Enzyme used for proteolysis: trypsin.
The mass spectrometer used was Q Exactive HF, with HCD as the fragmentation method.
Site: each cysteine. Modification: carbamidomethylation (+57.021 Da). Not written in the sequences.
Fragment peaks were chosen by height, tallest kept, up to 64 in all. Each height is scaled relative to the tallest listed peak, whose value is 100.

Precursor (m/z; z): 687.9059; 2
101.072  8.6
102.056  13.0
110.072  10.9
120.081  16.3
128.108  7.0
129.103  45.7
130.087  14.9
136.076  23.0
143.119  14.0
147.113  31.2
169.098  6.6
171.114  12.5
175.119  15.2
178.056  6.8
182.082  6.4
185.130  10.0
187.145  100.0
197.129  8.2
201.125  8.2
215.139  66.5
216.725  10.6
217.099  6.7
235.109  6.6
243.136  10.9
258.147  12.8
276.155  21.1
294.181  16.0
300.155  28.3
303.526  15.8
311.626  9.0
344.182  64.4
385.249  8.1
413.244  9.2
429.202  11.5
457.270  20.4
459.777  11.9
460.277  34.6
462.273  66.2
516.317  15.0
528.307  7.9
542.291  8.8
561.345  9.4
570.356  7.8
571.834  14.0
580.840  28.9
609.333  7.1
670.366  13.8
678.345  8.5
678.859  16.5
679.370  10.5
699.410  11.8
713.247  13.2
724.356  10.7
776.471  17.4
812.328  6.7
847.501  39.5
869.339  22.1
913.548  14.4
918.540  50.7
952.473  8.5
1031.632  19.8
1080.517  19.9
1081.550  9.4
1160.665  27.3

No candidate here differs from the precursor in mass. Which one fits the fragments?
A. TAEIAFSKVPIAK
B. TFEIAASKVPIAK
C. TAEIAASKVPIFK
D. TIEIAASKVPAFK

TIEIAASKVPAFK, candidate D. Compare the matched b and y ions: 1 for A, 1 for B, 2 for C and 17 for D.

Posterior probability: 99%
Peak annotations: 187.15: a2, 215.14: b2, 462.27: y4, 344.18: b3, 918.54: y9, 129.10: y1-H2O, 847.50: y8, 147.11: y1, 580.84: y11^2, 1160.67: y11, 457.27: b4, 1031.63: y10, 776.47: y7, 120.08: imm F, 294.18: y2, 516.32: y10^2, 130.09: y1-NH3, 913.55: b9, 571.83: y11-H2O^2, 102.06: imm E, 459.78: y9^2, 243.14: internal IE, 185.13: internal IA, 561.35: y5, 197.13: b2-H2O, 528.31: b5, 169.10: internal PA